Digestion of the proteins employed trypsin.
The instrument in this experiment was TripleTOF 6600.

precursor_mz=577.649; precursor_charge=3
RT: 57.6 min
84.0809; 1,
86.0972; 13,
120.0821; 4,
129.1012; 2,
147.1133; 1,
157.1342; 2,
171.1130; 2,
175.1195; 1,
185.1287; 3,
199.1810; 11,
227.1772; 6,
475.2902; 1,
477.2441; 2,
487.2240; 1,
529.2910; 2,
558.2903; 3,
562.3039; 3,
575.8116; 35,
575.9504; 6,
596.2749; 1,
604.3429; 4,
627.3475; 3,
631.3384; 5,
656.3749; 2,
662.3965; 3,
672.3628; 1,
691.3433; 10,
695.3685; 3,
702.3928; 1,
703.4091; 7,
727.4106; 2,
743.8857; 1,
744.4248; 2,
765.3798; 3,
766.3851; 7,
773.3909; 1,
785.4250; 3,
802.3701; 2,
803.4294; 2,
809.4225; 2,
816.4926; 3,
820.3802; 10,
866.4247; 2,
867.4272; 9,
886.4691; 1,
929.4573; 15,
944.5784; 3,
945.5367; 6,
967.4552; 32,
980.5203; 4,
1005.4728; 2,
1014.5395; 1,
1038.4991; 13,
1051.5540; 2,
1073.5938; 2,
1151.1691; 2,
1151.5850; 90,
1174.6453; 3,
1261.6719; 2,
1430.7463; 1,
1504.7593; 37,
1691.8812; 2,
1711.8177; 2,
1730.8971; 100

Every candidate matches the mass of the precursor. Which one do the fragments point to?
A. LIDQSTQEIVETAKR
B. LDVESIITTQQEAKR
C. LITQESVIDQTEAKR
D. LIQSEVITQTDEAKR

Choice A (LIDQSTQEIVETAKR). Matched ions (b and y): 13 for A, 2 for B, 6 for C and 4 for D.

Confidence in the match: 0.99
Peaks accounted for: 1504.7593 is y13, 86.0972 is imm L/I, 199.1810 is a2, 703.4091 is y6, 227.1772 is b2, 945.5367 is y8, 631.3384 is y11++, 604.3429 is y5, 816.4926 is y7, 695.3685 is y12++, 1174.6453 is y10, 809.4225 is y14++, 1073.5938 is y9, 1261.6719 is y11, 175.1195 is y1, 743.8857 is y13-H2O++, 84.0809 is imm K-NH3